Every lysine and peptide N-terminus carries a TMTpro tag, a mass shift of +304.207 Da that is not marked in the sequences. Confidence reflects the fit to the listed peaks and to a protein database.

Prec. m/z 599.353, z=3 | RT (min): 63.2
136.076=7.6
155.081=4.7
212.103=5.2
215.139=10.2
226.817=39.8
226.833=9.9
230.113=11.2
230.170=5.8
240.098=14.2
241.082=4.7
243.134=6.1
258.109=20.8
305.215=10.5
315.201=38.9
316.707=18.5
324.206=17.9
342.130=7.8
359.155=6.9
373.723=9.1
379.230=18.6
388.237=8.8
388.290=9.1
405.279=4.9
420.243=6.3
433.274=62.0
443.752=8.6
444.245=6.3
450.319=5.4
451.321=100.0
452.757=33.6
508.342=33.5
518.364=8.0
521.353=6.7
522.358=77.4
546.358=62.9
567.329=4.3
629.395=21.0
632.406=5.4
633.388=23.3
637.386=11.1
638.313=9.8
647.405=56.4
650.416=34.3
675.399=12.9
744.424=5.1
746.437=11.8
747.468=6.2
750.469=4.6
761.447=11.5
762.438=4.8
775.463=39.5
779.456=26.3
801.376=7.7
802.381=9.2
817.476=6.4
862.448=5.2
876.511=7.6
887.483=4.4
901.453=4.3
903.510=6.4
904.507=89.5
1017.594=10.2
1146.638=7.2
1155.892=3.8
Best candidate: QITQELEQAK [almost certain]
Mods: only the fixed ones; Monoisotopic mass: 1795.0337 Da; Explained intensity: 65%; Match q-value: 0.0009; Order not fixed by the main ion series: none
What each peak is:
* 451.321 = y1
* 522.358 = y2
* 650.416 = y3
* 779.456 = y4
* 433.274 = b1
* 546.358 = b2
* 647.405 = b3
* 775.463 = b4
* 904.507 = b5
* 1017.594 = b6
* 1146.638 = b7
* 632.406 = y3-H2O
* 633.388 = y3-NH3
* 761.447 = y4-H2O
* 762.438 = y4-NH3
* 629.395 = b3-H2O
* 887.483 = b5-NH3
* 405.279 = a1
* 518.364 = a2
* 747.468 = a4
* 876.511 = a5
* 212.103 = int TQ-H2O
* 215.139 = int IT
* 230.113 = int TQ
* 240.098 = int QE-H2O
* 243.134 = int EL
* 258.109 = int QE
* 359.155 = int TQE
* 305.215 = whole tag

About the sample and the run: The protein sample was treated with trypsin for digestion. Acquisition instrument: Orbitrap Fusion Lumos.